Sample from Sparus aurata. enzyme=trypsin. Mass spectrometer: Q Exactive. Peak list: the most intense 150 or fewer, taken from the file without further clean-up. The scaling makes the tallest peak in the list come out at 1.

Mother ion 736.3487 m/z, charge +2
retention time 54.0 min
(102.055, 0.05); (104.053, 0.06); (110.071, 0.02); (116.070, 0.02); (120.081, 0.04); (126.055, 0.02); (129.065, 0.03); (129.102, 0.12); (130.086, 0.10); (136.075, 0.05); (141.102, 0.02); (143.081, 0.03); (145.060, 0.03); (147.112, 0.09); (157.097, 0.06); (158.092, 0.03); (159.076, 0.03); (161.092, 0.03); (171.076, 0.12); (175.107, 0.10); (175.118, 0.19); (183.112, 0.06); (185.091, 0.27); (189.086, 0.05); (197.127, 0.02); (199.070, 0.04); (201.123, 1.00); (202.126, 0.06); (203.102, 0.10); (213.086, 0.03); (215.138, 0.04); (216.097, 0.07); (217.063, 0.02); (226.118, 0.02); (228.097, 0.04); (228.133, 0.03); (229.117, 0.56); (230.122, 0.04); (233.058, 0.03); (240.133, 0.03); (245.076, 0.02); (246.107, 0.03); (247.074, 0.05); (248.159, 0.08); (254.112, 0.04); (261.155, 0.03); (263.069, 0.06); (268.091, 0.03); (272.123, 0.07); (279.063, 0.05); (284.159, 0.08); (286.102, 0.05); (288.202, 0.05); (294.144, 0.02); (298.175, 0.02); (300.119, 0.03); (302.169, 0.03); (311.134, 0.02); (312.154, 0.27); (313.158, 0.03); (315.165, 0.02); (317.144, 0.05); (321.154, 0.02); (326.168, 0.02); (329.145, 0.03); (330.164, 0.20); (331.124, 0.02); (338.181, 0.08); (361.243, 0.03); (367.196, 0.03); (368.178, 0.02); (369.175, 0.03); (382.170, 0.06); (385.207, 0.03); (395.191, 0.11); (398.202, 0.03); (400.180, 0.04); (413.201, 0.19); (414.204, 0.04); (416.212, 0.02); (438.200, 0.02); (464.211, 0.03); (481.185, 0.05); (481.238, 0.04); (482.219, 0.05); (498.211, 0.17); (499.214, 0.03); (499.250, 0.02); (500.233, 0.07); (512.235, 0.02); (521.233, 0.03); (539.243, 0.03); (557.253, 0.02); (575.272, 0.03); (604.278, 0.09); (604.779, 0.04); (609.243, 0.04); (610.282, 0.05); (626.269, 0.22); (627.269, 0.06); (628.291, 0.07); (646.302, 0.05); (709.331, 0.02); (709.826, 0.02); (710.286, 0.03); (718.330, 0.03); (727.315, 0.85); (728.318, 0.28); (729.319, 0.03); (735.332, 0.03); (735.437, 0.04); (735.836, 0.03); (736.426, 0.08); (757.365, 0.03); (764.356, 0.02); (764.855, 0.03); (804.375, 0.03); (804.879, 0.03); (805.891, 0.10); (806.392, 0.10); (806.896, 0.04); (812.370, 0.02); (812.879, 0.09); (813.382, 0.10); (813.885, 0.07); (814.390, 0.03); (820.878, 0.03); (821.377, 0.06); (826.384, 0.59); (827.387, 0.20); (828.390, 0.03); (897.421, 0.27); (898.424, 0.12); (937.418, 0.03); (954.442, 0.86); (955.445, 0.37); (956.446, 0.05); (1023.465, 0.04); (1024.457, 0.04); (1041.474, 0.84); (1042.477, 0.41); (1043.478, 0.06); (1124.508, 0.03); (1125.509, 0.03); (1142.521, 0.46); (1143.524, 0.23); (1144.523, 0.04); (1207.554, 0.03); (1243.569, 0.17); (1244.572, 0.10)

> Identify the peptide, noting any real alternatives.
DLTTSGAVTQC[Carbamidomethyl]YR [99%]

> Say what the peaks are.
int(GA) (129.07), imm Y (136.08), int(SG) (145.06), y1-NH3 (158.09), int(TS-CO) (161.09), int(TS-H2O) (171.08), int(TT-CO) (175.11), y1 (175.12), int(TT-H2O) (185.09), int(TS) (189.09), int(LT-H2O) (197.13), a2 (201.12), a2 13C (202.13), int(TT) (203.10), int(LT) (215.14), int(SGA) (216.10), int(TSG-H2O) (228.10), int(GAV) (228.13), b2 (229.12), b2 13C (230.12), int(TSG) (246.11), a3 (302.17), b3-H2O (312.15), b3-H2O 13C (313.16), int(SGAV) (315.17), int(TSGA) (317.14), y2-NH3 (321.15), b3 (330.16), y2 (338.18), b4-H2O (413.20), b4-H2O 13C (414.20), y3-NH3 (481.19), y3 (498.21), y3 13C (499.21), b5-H2O (500.23), y9-H2O 2+ (512.24), b6-H2O (557.25), y4-NH3 (609.24), y4 (626.27), y4 13C (627.27), b7-H2O (628.29), b7 (646.30), y5-NH3 (710.29), y5 (727.32), y5 13C (728.32), y5 13C2 (729.32), y6 (826.38), y6 13C (827.39), y6 13C2 (828.39), y7 (897.42), y7 13C (898.42), y8-NH3 (937.42), y8 (954.44), y8 13C (955.45), y8 13C2 (956.45), y9-H2O (1023.47), y9 (1041.47), y9 13C (1042.48), y9 13C2 (1043.48), y10-H2O (1124.51), y10-H2O 13C (1125.51), y10 (1142.52), y10 13C (1143.52), y10 13C2 (1144.52), y11 (1243.57), y11 13C (1244.57)

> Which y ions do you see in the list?
y1, y2, y3, y4, y5, y6, y7, y8, y9, y10 and y11.

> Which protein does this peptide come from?
60S ribosomal protein L18a (RPL18A, A0A671WMB1), residues 99 to 111.

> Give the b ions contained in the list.
b2, b3 and b7.